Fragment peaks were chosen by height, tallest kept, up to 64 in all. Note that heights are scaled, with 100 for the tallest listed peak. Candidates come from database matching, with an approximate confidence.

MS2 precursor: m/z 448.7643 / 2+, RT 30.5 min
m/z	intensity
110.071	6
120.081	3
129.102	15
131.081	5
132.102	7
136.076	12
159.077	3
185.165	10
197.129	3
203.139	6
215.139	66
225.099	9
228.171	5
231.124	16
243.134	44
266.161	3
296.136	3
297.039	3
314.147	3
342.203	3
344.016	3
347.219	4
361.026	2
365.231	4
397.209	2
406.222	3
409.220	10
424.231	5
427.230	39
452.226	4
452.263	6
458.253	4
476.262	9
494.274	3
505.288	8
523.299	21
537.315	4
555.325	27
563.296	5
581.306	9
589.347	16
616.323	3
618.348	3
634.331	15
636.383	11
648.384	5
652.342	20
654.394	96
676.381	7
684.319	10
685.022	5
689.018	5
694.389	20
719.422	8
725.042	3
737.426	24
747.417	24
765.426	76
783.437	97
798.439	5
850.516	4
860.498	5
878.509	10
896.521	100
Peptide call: IEVKHSAL
Confidence: very strong, 99%
Formula: C40H69N11O12 | Monoisotopic mass: 895.5127 Da | Bond coverage: 6 of 7 | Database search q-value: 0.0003 | From protein: von Willebrand factor (VWF, P04275) | Location: 2005-2012 | Precursor neutral mass: 895.514 Da
Labelled peaks:
* 896.521 = precursor
* 783.437 = y7
* 654.394 = y6
* 765.426 = b7
* 215.139 = a2
* 243.134 = b2
* 427.230 = y4
* 555.325 = y5
* 747.417 = b7-H2O
* 737.426 = a7
* 694.389 = b6
* 589.347 = b5-H2O
* 636.383 = y6-H2O
* 409.220 = y4-H2O
* 225.099 = internal HS
* 676.381 = b6-H2O
* 132.102 = y1
* 452.263 = internal VKHS
* 110.071 = Imm-H
* 203.139 = y2
* 131.081 = internal SA-CO
* 424.231 = internal KHSA
* 228.171 = internal VK
* 537.315 = y5-H2O
* 365.231 = internal VKH
* 266.161 = internal KH
* 159.077 = internal SA
* 296.136 = internal HSA
* 342.203 = b3
* 494.274 = internal EVKH

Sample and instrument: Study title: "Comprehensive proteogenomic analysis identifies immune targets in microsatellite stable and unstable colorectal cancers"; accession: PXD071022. The sample was taken from Homo sapiens. The sample: material: primary tumor tissue (colon); clinical group: colorectal adenocarcinoma; extract: HLA class I peptides (W6/32 immunoprecipitation). Digestion enzyme: none used. Analysis was carried out on Orbitrap Ascend.